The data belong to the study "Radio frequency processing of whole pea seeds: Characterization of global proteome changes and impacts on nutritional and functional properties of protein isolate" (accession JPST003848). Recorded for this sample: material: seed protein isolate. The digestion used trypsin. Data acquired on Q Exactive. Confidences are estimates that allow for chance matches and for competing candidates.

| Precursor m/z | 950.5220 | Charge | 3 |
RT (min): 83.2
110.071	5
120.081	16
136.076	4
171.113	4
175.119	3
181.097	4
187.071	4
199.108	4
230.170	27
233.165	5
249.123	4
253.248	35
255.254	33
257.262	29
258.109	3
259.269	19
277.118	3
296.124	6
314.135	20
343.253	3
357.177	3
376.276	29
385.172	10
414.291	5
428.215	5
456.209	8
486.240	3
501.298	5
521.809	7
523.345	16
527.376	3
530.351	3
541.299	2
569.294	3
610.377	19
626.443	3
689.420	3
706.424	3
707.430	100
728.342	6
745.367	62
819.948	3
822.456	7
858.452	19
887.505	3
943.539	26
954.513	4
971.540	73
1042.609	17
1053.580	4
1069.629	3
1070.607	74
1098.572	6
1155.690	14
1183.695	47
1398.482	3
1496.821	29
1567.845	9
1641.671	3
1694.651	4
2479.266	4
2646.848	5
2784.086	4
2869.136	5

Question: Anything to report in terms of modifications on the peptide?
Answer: Yes. Reportable: a TMT 6/10/11-plex tag on the N-terminus and a TMT 6/10/11-plex tag on K21.

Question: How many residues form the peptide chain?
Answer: A total of 21 residues.

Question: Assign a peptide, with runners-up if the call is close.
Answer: (+229.16)-RDEDLLVLPTDAALFEDPSFK(+229.16)
Conf.: 0.99
Also possible: none

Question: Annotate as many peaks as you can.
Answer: 120.081 (immonium F); 171.113 (PT-CO internal); 181.097 (PT-H2O internal); 187.071 (DA internal); 199.108 (PT internal); 230.170 (tag ion); 249.123 (FE-CO internal); 258.109 (DAA internal); 277.118 (FE internal); 296.124 (PTD-H2O internal); 314.135 (PTD internal); 376.276 (y1); 385.172 (PTDA internal); 456.209 (PTDAA internal); 501.298 (b2); 523.345 (y2); 569.294 (PTDAAL internal); 610.377 (y3); 689.420 (y4-H2O); 707.430 (y4); 728.342 (b4-NH3); 745.367 (b4); 819.948 (b13++); 822.456 (y5); 858.452 (b5); 943.539 (a6); 954.513 (b6-NH3); 971.540 (b6); 1042.609 (a7); 1053.580 (b7-NH3); 1070.607 (b7); 1098.572 (y7); 1155.690 (a8); 1183.695 (b8); 1496.821 (b11); 1567.845 (b12)

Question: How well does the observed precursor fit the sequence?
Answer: Since the calculated m/z is 950.5161, the error works out to +6.2 ppm.

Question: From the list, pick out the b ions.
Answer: b2, b4, b5, b6, b7, b8, b11, b12 and b13.